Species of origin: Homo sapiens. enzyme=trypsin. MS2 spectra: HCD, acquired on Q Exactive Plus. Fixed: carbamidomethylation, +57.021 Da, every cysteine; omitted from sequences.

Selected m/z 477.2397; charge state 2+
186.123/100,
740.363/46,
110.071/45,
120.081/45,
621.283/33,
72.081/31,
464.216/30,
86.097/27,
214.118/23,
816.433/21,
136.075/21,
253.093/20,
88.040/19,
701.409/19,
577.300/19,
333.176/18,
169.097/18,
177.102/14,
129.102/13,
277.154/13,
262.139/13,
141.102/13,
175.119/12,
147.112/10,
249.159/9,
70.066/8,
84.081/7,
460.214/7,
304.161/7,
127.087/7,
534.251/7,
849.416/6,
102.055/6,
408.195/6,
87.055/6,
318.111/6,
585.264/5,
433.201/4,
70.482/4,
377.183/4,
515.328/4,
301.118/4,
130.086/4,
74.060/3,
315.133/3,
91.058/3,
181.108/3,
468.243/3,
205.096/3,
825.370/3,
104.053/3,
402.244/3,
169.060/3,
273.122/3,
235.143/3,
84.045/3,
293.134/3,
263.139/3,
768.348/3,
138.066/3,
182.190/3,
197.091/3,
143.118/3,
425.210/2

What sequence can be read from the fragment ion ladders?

A precursor at m/z 477.2397 with charge 2+ means a neutral mass of 952.465 Da.

y series, read from the C-terminus, beginning at water plus a proton (19.018):
y1 175.119: +156.101 = R
y2 304.161: +129.042 = E
y3 433.201: +129.040 = E
y 768.348: +335.147 = a gap, left open
y 825.370: +57.022 = G
What remains between the final y ion and the whole peptide (MH+)? 128.10 = K

These steps get as far as KG[gap 335.147]EER, leaving the gaps open.

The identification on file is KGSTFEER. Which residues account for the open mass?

335.147 Da is STF, whose residues add up to 335.148.
Peptide mass: 952.461 Da (calculated).

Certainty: 95%
Fragment matches:
- 74.06: imm. T
- 84.05: imm. E-H2O
- 84.08: imm. K-NH3
- 102.06: imm. E
- 120.08: imm. F
- 169.10: b(2)-NH3
- 175.12: y(1)
- 186.12: b(2)
- 304.16: y(2)
- 433.20: y(3)
- 768.35: y(6)
- 825.37: y(7)